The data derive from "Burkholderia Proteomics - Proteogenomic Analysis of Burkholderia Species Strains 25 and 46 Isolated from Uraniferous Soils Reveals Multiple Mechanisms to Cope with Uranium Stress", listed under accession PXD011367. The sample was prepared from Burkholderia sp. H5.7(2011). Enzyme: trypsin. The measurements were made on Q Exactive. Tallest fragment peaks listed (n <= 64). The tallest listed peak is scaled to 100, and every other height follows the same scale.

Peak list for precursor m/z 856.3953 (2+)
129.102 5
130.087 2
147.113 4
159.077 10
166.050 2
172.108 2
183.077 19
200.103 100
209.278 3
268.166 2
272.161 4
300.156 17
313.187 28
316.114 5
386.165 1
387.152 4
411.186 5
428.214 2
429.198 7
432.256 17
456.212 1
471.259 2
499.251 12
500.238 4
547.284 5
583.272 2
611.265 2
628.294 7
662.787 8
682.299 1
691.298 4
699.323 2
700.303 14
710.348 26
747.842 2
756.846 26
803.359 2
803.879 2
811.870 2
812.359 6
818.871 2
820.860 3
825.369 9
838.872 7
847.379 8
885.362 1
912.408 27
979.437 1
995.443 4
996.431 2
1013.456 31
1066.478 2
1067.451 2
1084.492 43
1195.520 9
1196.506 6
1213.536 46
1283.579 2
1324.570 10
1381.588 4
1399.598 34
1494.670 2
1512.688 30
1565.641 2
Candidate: AQIE[Carbamidomethyl]EATSDYDREK
Probability correct: 0.90
Next best: nothing close
Formula: C70H110N20O30
Precursor error: +3.7 ppm
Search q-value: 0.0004
Order not fixed by the main ion series: A1-Q2, R12-E13
Peak annotations: {"y1": 147.113, "y3": 432.256, "y4": 547.284, "y5": 710.348, "y6": 825.369, "y7": 912.408, "y8": 1013.456, "y9": 1084.492, "y10": 1213.536, "y11": 1399.598, "y11(2+)": 700.303, "y12": 1512.688, "y12(2+)": 756.846, "b2": 200.103, "b3": 313.187, "b4": 499.251, "b5": 628.294, "y1-H2O": 129.102, "y1-NH3": 130.087, "y8-H2O": 995.443, "y8-NH3": 996.431, "y9-H2O": 1066.478, "y10-H2O": 1195.520, "y10-NH3": 1196.506, "y11-H2O": 1381.588, "y11-H2O(2+)": 691.298, "y12-H2O": 1494.670, "y12-H2O(2+)": 747.842, "y13-H2O(2+)": 811.870, "y13-NH3(2+)": 812.359, "b2-NH3": 183.077, "b5-NH3": 611.265, "b6-NH3": 682.299, "a2": 172.108, "a4": 471.259, "internal IE[Carbamidomethyl]-CO": 272.161, "internal IE[Carbamidomethyl]": 300.156, "internal E[Carbamidomethyl]E": 316.114, "internal E[Carbamidomethyl]EA": 387.152, "internal IE[Carbamidomethyl]E-H2O": 411.186, "internal QIE[Carbamidomethyl]": 428.214, "internal IE[Carbamidomethyl]E": 429.198, "internal IE[Carbamidomethyl]EA": 500.238}